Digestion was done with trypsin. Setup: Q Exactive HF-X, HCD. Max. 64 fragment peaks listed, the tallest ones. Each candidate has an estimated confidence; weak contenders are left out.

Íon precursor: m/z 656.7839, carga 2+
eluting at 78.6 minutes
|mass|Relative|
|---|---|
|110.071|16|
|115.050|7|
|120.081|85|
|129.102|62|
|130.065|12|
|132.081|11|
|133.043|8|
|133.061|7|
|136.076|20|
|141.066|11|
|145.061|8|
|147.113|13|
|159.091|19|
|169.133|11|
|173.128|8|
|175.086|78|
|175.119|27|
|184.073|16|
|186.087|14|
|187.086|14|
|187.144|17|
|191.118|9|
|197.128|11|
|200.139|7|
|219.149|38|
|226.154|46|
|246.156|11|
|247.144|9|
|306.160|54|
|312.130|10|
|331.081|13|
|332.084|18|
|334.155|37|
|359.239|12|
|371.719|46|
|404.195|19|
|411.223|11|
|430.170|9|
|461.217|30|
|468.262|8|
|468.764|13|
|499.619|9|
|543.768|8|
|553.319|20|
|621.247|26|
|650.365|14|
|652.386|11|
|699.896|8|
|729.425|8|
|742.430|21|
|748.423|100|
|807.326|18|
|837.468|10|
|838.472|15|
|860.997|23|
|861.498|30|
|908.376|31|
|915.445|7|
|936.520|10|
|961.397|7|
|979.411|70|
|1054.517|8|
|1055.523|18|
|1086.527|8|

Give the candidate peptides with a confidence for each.
FWATWC(cam)GPC(cam)K, high

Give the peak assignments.
147.11: y1; 404.20: y3; 461.22: y4; 621.25: y5; 807.33: y6; 908.38: y7; 979.41: y8; 334.16: b2; 129.10: y1-H2O; 961.40: y8-H2O; 306.16: a2; 120.08: Imm-F; 133.04: Imm-C(cam); 159.09: Imm-W

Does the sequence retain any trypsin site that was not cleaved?
No, none.

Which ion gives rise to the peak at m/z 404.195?
The identity of the m/z 404.195 peak is y3: the last 3 residues (PCK), charge 1+.

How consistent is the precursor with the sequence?
Calculated m/z 656.7837 implies an error of +0.3 ppm.

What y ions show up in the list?
y1, y3, y4, y5, y6, y7 and y8.